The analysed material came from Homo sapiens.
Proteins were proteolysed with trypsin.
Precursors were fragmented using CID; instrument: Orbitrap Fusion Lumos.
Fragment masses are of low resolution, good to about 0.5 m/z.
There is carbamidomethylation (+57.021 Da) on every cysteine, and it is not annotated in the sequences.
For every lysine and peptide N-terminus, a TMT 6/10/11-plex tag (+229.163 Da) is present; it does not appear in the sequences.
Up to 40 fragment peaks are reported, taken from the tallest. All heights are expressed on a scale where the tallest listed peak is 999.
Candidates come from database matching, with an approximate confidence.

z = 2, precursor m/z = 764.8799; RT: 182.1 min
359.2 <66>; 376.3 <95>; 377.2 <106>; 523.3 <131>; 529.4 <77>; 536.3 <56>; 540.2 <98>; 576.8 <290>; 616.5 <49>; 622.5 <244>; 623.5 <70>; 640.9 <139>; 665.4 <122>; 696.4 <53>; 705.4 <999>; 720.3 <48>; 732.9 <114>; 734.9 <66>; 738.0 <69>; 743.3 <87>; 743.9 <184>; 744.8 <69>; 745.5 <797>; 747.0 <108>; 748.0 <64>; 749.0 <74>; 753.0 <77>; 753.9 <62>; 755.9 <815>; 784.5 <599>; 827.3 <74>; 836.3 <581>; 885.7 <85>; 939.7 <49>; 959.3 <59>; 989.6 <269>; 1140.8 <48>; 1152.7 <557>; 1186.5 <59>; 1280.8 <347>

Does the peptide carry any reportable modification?
No, none.

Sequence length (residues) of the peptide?
10 amino acid residues.

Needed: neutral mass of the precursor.
Neutral mass: 1527.745 Da; formula: (m/z − 1.00728) × 2.

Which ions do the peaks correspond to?
prec-H2O 2+ 755.9; b(4) 745.5; y(6) 784.5; b(7) 1152.7; b(8) 1280.8; b(6) 989.6; y(4)-NH3 523.3; y(3) 377.2; y(4) 540.2; b(2) 529.4; y(3)-H2O 359.2; y(9) 1186.5; b(3) 616.5

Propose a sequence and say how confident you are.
{"IWSEPFYQET": "99%"}